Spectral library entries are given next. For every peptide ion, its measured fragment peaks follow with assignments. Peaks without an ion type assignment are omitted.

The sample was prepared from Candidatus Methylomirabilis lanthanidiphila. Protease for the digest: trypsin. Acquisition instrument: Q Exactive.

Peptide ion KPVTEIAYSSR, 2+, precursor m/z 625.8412
136.0758(56) "imm Y"
158.0927(71) "y1-17"
169.1336(263) "internal PV-28"
173.1286(26) "internal VT-28"
175.1191(221) "y1"
183.1128(24) "internal VT-18"
197.1286(148) "internal PV"
201.1234(32) "internal VT"
208.1439(27) "b2-18"
209.1284(48) "b2-17"
226.1547(114) "b2"
231.0980(22) "internal TE"
245.1255(36) "y2-17"
298.1763(33) "internal PVT"
307.2129(193) "b3-18"
325.2245(94) "b3"
349.1841(38) "y3"
408.2640(22) "b4-18"
426.2735(25) "b4"
427.2211(61) "internal PVTE"
512.2461(58) "y4"
555.3169(39) "b5"
583.2852(180) "y5"
696.3674(199) "y6"
825.4121(175) "y7"
908.4469(21) "y8-18"
926.4584(730) "y8"
1025.5264(503) "y9"
1104.5703(50) "y10-18"
1122.5775(999) "y10"
Probability: 0.99

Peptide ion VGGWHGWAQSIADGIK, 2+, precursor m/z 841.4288
129.1025(590) "a2"
130.0867(346) "y1-17"
143.1182(142) "internal GI-28"
147.1127(578) "y1"
157.0981(149) "b2"
159.0917(458) "imm W"
171.1125(127) "internal GI"
317.2197(495) "y3"
432.2448(137) "y4"
503.2838(242) "y5"
509.2631(362) "a5"
537.2558(335) "b5"
594.2827(220) "b6"
703.3989(114) "y7"
780.3635(173) "b7"
851.4050(218) "b8"
902.5001(373) "y9"
1048.4779(247) "b10-18"
1088.5726(264) "y10"
1145.5945(999) "y11"
1282.6475(407) "y12"
1365.6604(220) "b13"
1422.6685(129) "b14"
Probability: 0.99